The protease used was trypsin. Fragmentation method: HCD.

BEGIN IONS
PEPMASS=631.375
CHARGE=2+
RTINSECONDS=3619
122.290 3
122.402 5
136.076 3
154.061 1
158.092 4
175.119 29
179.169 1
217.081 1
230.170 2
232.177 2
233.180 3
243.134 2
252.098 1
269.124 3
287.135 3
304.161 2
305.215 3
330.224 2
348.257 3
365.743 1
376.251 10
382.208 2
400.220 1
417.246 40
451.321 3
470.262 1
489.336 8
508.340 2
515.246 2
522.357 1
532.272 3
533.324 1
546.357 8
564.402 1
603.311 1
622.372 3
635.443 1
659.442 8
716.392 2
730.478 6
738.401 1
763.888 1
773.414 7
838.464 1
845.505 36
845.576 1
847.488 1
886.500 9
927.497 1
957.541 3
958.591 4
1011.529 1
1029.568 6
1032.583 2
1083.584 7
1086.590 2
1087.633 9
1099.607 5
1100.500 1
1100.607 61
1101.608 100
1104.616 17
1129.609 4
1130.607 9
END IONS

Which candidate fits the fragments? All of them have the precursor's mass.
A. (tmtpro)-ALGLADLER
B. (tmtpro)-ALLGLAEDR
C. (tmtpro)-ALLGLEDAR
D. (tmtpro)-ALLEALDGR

The answer is A. In terms of matched b and y ions, the counts are 16 for A, 8 for B, 8 for C and 6 for D.

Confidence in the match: secure
Marked peaks: 175.119 -> y1, 304.161 -> y2, 417.246 -> y3, 532.272 -> y4, 603.311 -> y5, 716.392 -> y6, 773.414 -> y7, 886.500 -> y8, 376.251 -> b1, 489.336 -> b2, 546.357 -> b3, 659.442 -> b4, 730.478 -> b5, 845.505 -> b6, 958.591 -> b7, 1087.633 -> b8, 158.092 -> y1-NH3, 287.135 -> y2-NH3, 400.220 -> y3-NH3, 515.246 -> y4-NH3, 348.257 -> a1, 622.372 -> parent-H2O^2, 243.134 -> internal LE, 305.215 -> tag ion